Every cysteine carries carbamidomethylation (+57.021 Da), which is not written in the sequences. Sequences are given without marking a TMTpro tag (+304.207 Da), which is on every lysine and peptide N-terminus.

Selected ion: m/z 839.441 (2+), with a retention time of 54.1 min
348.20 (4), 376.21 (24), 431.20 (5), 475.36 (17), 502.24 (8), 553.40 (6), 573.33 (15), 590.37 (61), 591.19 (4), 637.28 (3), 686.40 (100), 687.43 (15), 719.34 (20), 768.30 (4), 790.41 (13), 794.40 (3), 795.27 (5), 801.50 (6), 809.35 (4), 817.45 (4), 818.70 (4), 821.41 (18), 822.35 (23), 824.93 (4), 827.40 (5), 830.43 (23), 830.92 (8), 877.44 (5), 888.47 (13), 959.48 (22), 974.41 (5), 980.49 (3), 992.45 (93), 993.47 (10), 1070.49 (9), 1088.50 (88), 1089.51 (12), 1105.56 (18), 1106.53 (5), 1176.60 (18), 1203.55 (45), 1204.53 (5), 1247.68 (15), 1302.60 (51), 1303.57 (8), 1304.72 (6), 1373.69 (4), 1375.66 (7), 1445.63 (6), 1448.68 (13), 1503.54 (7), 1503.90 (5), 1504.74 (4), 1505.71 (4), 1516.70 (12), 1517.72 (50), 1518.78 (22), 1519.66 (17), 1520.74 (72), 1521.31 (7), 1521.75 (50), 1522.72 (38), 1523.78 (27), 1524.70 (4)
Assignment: AVDEASDIAAGAQR
Estimated confidence: high
Could also be: none
Modified residues: only the fixed ones
Formula: C63[13C]7H117N19[15N]2O26
Theoretical neutral mass: 1676.8654 Da
Share of listed intensity explained: 64%
Backbone bonds with an ion: 12 of 13
Source protein: histidine kinase (KY5_5718c, A0A291QGU8)
Position in protein: 324-337
Taxon: Streptomyces formicae
Peak annotations:
348.20  a_1
376.21  b_1
431.20  y_4
475.36  b_2
502.24  y_5
573.33  y_6
590.37  b_3
591.19  b_3 iso1
686.40  y_7
687.43  y_7 iso1
719.34  b_4
790.41  b_5
801.50  y_8
830.43  prec-H2O++
877.44  b_6
888.47  y_9
959.48  y_10
974.41  b_7-H2O
992.45  b_7
993.47  b_7 iso1
1070.49  y_11-H2O
1088.50  y_11
1089.51  y_11 iso1
1105.56  b_8
1106.53  b_8 iso1
1176.60  b_9
1203.55  y_12
1204.53  y_12 iso1
1247.68  b_10
1302.60  y_13
1303.57  y_13 iso1
1375.66  b_12
1503.90  b_13
1504.74  b_13 iso1

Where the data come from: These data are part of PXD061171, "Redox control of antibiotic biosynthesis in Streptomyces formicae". Source organism: Streptomyces formicae. Protein digestion was performed with trypsin. MS instrument: Orbitrap Eclipse | fragmentation: CID. Fragment tolerance: 0.5 m/z.